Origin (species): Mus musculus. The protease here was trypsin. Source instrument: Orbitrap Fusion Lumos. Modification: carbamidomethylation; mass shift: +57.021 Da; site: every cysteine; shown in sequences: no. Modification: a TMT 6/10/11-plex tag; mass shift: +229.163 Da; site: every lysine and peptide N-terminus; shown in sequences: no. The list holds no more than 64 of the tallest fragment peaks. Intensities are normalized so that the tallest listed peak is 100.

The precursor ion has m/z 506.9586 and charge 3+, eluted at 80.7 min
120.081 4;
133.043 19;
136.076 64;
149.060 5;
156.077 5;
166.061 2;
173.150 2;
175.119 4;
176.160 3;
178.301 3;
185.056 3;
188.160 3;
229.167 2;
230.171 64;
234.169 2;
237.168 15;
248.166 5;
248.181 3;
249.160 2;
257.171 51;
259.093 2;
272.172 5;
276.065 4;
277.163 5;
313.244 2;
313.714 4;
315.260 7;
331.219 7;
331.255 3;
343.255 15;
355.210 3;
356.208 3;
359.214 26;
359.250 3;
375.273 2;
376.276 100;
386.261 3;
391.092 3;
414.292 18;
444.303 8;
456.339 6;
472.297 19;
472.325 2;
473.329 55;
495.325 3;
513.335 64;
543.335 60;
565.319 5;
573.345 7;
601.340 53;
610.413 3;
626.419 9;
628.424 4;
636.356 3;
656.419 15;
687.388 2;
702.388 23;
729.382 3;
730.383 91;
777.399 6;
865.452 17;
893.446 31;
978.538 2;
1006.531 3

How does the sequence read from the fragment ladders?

The precursor ion at m/z 506.9586 carries charge 3+, so its neutral mass is 1517.854 Da.

The y series goes from the C-terminus, and its starting value is water plus a proton (19.018):
y1 376.276: +357.258 = K(+229.16)
y2 513.335: +137.059 = H
y3 626.419: +113.084 = L/I
Beyond the last y ion, up to the whole peptide (MH+): 892.44 = an unread stretch

Reading from the N-terminal end, the b series starts at a proton (1.007):
b1 359.214: +358.207 = E with the terminal +229.16
b2 472.297: +113.083 = L/I
b3 601.340: +129.043 = E
b4 730.383: +129.043 = E
b5 893.446: +163.063 = Y
b6 1006.531: +113.085 = L/I
Delta mass, final b ion to full peptide (MH+ minus water): 494.32 = a gap that fits H + K(+229.16) (order open)

Calculated mass 1517.850 Da; matched peptide EIEEYIHK. Telling L from I takes more than these masses.

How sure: very high, 99%
Fragment ions: {"y1": 376.28, "y2": 513.34, "y2^2": 257.17, "y3": 626.42, "y3^2": 313.71, "b1": 359.21, "b2": 472.30, "b3": 601.34, "b4": 730.38, "b5": 893.45, "b6": 1006.53, "y1-NH3": 359.25, "y2-H2O": 495.33, "a1": 331.22, "a2": 444.30, "a3": 573.35, "a4": 702.39, "a5": 865.45, "a6": 978.54, "int(EE)": 259.09, "immonium Y": 136.08, "tag ion": 230.17}